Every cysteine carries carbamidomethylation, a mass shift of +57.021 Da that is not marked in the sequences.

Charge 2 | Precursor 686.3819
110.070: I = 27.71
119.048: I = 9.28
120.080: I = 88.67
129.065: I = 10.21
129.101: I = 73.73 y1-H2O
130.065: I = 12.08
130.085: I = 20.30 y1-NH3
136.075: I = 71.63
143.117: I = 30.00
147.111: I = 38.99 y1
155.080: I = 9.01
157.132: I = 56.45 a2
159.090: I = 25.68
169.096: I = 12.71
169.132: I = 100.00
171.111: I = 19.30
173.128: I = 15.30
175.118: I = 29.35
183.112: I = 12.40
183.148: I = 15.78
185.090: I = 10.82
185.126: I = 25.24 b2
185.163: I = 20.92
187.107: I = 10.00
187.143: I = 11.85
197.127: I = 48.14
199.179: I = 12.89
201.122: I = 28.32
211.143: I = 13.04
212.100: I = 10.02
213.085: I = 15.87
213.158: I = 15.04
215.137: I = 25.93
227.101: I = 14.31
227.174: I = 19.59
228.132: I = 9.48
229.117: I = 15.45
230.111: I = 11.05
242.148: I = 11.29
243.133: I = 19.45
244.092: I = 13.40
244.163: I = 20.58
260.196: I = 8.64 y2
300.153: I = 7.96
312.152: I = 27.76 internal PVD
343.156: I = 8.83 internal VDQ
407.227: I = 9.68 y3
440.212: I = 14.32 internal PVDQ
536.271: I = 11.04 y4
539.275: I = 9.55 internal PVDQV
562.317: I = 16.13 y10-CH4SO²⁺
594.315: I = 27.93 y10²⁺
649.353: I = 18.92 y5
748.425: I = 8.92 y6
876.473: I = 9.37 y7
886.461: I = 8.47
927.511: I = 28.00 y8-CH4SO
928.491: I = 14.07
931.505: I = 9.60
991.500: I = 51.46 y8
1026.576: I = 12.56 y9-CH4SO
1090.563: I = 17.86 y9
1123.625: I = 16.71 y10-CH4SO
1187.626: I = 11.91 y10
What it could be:
1. ALPVDQVLEM[+15.9949]LK, probability 99%
Chemical formula: C61H106N14O19S
Intensity explained: 37%
Bond coverage: 10 of 11
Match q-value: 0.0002
Neutral mass: 1370.749 Da
Residues the ladder does not order: A1-L2

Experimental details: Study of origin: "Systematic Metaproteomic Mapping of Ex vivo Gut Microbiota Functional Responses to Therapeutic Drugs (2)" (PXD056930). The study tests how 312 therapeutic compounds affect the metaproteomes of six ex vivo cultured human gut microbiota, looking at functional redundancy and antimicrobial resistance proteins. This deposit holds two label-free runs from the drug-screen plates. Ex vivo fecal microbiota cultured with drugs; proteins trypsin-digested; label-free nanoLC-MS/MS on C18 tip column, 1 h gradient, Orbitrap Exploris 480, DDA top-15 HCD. Recorded for this sample: organism: human gut metagenome; material: feces (ex vivo cultured gut microbiota). Enzymatic digestion was performed using trypsin. MS2 spectra: HCD, acquired on Orbitrap Exploris 480.